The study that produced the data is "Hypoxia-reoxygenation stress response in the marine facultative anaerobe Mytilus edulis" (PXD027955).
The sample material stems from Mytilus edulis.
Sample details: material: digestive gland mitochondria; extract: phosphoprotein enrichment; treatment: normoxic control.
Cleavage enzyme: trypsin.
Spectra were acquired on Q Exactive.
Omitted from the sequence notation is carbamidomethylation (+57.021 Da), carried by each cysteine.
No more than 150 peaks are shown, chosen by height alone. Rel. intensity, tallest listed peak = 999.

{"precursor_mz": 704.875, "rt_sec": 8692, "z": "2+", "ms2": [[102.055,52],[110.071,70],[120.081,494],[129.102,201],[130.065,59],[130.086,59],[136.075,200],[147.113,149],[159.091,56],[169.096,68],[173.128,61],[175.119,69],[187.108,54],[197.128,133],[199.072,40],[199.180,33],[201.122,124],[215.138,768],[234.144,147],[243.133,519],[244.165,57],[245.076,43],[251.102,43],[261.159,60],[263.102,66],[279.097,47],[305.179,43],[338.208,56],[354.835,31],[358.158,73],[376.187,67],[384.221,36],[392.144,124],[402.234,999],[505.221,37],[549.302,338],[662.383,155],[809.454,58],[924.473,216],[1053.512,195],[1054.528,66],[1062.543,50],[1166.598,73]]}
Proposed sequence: ELIEDFLFPASK
Match probability: 0.99
Mods: none | Monoisotopic mass: 1407.7286 Da | Intensity explained: 80% | Backbone bonds with an ion: 10 of 11
Fragment assignments: 402.23 y4, 215.14 a2, 243.13 b2, 120.08 immonium F, 549.30 y5, 924.47 y8, 129.10 y1-H2O, 1053.51 y9, 662.38 y6, 147.11 y1, 234.14 y2, 392.14 int(EDF), 358.16 int(IED), 1166.60 y10, 169.10 int(PA), 376.19 int(DFL), 263.10 int(DF), 261.16 int(FL), 130.09 y1-NH3, 809.45 y7, 338.21 b3-H2O, 102.06 a1, 305.18 y3, 245.08 int(ED), 384.22 y4-H2O